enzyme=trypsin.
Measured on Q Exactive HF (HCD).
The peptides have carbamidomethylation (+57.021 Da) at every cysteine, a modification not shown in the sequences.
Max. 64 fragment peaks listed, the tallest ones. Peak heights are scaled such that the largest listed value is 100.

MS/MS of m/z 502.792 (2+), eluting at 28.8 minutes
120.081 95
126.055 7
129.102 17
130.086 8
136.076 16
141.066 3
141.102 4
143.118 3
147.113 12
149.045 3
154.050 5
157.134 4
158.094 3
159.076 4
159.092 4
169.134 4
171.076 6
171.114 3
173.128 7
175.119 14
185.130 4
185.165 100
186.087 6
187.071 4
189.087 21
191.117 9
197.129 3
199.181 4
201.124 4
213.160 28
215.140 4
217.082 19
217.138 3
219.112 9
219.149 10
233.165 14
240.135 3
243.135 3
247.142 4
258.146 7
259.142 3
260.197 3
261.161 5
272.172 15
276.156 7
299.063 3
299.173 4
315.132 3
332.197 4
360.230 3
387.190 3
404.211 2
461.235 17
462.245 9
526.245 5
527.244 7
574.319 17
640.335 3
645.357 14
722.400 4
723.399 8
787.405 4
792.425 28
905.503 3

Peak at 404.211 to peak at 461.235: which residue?
The residue matching the gap of 57.024 is glycine (G), residue mass 57.021.

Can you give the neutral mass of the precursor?
(m/z − 1.00728) × 2 = 1003.569 Da.

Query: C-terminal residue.
Lysine, written K.

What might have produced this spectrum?
VIFALGQEK, almost certain

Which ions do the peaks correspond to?
120.081 -> immonium F, 129.102 -> y1-H2O+, 130.086 -> y1-NH3+, 143.118 -> int(LG-CO), 147.113 -> y1+, 157.134 -> int(AL-CO), 158.094 -> int(GQ-CO), 171.114 -> int(LG), 185.130 -> int(AL), 185.165 -> a2+, 186.087 -> int(GQ), 191.117 -> int(FA-CO), 213.160 -> b2+, 219.112 -> int(FA), 233.165 -> int(IF-CO), 258.146 -> y2-H2O+, 261.161 -> int(IF), 276.156 -> y2+, 299.173 -> int(LGQ), 315.132 -> int(GQE), 332.197 -> int(IFA), 360.230 -> b3+, 387.190 -> y3-NH3+, 404.211 -> y3+, 461.235 -> y4+, 574.319 -> y5+, 645.357 -> y6+, 792.425 -> y7+, 905.503 -> y8+

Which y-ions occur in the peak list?
y1, y2, y3, y4, y5, y6, y7 and y8.

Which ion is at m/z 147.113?
The ion y1+ gives the peak at m/z 147.113; it corresponds to the last residue (K), charge 1+.

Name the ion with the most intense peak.
What appears at m/z 185.165 is a2+, namely the first 2 residues (VI), charge 1+, minus CO.